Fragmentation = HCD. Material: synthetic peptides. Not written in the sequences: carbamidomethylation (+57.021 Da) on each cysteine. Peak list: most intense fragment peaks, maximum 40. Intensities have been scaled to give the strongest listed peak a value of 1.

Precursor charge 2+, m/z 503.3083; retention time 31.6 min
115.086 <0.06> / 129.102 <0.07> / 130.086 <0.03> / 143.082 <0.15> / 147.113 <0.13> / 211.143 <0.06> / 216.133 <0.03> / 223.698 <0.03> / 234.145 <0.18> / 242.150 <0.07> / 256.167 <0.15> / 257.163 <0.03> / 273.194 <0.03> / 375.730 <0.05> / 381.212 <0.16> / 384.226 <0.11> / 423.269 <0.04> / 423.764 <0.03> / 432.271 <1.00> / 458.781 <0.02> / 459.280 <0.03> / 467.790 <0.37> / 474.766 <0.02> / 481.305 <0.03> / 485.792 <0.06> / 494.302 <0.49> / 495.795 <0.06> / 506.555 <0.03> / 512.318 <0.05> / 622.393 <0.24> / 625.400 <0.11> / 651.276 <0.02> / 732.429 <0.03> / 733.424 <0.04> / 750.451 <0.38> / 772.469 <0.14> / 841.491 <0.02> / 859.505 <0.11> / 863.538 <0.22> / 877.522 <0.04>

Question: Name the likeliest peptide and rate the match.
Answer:
1) AALQKLFSK [0.99]

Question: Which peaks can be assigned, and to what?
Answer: 115.086 a2; 129.102 y1-18; 130.086 y1-17; 143.082 b2; 147.113 y1; 216.133 y2-18; 234.145 y2; 242.150 internal-LQ; 256.167 b3; 257.163 internal-QK; 375.730 y6(2+); 381.212 y3; 384.226 b4; 423.269 y7-18(2+); 423.764 y7-17(2+); 432.271 y7(2+); 458.781 y8-18(2+); 459.280 y8-17(2+); 467.790 y8(2+); 494.302 y4; 512.318 b5; 622.393 y5; 625.400 b6; 733.424 y6-17; 750.451 y6; 772.469 b7; 841.491 b8-18; 859.505 b8; 863.538 y7

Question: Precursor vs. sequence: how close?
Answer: The error is +0.2 ppm, given a calculated m/z of 503.3082.

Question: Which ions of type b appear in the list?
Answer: b2, b3, b4, b5, b6, b7 and b8.

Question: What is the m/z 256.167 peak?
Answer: Peak at m/z 256.167, assigned b3: the first 3 residues (AAL), charge 1+.